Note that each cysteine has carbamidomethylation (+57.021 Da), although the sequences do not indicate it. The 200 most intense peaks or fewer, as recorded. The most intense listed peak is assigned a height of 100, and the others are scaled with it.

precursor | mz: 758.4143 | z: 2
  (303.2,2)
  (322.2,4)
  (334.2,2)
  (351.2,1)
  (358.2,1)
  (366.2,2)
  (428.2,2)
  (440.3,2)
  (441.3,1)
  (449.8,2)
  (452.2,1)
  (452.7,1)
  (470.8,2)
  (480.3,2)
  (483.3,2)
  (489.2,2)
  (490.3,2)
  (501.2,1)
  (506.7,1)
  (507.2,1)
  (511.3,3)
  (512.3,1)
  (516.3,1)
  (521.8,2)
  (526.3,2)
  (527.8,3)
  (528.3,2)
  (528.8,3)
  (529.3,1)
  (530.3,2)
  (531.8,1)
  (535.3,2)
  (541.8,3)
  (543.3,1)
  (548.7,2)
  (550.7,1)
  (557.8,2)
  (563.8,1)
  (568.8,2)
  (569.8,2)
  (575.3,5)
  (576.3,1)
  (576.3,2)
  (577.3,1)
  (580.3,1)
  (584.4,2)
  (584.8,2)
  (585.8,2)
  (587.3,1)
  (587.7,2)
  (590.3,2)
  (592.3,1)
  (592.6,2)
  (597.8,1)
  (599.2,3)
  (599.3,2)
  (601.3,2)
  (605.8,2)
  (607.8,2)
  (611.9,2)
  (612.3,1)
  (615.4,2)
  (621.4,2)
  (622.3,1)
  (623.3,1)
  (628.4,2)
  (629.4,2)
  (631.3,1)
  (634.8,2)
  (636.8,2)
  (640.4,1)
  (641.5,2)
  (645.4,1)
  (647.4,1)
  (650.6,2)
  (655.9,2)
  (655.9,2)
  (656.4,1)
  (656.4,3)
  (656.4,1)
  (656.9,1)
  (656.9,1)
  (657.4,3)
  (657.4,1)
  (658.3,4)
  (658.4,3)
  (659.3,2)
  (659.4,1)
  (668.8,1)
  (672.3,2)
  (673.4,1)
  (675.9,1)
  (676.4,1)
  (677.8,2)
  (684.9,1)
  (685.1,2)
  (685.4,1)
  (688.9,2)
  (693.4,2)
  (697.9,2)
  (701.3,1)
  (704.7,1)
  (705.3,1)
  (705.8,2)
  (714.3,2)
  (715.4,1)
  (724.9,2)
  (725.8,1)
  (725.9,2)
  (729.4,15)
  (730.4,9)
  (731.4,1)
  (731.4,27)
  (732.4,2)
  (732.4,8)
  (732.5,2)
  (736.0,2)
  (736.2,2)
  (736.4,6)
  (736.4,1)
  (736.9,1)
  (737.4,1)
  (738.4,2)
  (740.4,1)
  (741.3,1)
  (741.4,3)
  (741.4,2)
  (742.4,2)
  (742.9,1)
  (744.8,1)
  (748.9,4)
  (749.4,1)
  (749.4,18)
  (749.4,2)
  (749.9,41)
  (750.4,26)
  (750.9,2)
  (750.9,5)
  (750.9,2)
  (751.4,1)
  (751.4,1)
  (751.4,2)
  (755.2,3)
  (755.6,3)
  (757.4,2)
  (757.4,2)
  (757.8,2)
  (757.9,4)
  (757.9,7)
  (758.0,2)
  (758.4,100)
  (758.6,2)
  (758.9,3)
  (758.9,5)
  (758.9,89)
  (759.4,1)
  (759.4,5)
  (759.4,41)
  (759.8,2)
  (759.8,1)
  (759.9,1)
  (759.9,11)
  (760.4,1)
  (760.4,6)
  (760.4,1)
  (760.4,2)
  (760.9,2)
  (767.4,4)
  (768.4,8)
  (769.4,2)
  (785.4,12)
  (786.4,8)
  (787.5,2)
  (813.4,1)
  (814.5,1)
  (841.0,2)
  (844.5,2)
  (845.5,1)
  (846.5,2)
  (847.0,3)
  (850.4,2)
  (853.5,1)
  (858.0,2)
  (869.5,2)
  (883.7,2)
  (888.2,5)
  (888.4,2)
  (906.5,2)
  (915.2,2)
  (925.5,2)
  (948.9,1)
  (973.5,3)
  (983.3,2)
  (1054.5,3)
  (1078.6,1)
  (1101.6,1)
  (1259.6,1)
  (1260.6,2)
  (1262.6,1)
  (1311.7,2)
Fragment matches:
| m/z | ion |
|---|---|
| 322.2 | y2 +RF |
| 535.3 | y4 +NV |
| 731.4 | y6 +PV |
| 844.5 | y7 +I |
| 358.2 | b3 +QKT |
| 543.3 | b5 +GQ |
| 672.3 | b6 +E |
| 785.4 | b7 +I |
| 526.3 | b5-NH3 |
| 767.4 | b7-H2O |
| 768.4 | b7-NH3 |
| 749.4 | precursor-H2O^2 |
| 732.4 | y6 isotope |
| 769.4 | b7-NH3 isotope |
| 845.5 | y7 isotope |
Rank 1: QKTGQEIPVNVRF (prob. 0.99)
Molecular formula: C67H110N20O20
Theoretical neutral mass: 1514.8205 Da
Backbone bonds with an ion: 6 of 12
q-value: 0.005
Protein's organism: Homo sapiens
Neutral mass: 1514.814 Da
Residues whose order the peaks leave open: Q1-T3, G4-Q5, P8-V9, N10-V11, R12-F13

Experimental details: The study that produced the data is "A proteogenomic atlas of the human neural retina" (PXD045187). Origin (species): Homo sapiens. Sample details: material: neural retina; clinical group: healthy (no visual impairment). The protease used was chymotrypsin. These spectra were measured on timsTOF Pro 2. Fragments were measured at unit resolution, so match them within 0.5 m/z.